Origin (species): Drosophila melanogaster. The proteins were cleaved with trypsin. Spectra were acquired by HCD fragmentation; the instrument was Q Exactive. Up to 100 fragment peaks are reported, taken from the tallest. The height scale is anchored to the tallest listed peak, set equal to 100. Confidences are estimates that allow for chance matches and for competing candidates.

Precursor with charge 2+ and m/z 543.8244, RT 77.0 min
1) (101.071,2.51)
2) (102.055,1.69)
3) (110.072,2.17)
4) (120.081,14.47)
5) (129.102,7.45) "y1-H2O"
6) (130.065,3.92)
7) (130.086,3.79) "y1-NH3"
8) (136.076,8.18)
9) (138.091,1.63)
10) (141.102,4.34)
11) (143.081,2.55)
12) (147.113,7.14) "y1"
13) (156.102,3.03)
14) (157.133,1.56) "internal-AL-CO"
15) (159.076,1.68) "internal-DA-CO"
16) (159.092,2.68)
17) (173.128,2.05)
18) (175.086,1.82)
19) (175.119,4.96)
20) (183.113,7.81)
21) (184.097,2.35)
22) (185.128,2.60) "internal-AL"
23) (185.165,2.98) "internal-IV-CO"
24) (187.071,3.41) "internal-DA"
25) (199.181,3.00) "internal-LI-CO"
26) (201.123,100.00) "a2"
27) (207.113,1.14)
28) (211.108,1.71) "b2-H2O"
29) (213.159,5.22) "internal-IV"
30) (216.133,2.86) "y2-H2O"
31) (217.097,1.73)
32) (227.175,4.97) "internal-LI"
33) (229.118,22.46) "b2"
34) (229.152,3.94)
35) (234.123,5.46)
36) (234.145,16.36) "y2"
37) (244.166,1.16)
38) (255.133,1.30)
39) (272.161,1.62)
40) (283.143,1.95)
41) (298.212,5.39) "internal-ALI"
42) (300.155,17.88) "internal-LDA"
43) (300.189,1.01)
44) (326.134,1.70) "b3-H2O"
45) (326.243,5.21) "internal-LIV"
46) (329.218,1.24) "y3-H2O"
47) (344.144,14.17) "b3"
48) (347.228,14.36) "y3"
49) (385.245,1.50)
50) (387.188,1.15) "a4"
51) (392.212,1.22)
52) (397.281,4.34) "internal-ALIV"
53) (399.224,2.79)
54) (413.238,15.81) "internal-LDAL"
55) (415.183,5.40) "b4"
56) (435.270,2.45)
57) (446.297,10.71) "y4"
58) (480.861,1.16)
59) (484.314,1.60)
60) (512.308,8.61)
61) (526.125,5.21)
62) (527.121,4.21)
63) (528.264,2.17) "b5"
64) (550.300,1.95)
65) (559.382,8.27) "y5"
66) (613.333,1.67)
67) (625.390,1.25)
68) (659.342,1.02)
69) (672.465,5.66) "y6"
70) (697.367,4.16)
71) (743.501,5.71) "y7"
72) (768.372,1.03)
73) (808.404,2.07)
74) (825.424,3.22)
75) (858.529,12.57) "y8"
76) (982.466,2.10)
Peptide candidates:
1. DLDALIVISK	secure
Modifications: none
Formula: C49H87N11O16
Calculated monoisotopic mass: 1085.6332 Da
Intensity explained: 71%
Backbone bonds with an ion: 8 of 9
Measured neutral mass: 1085.634 Da
Residues the ladder does not order: D1-L2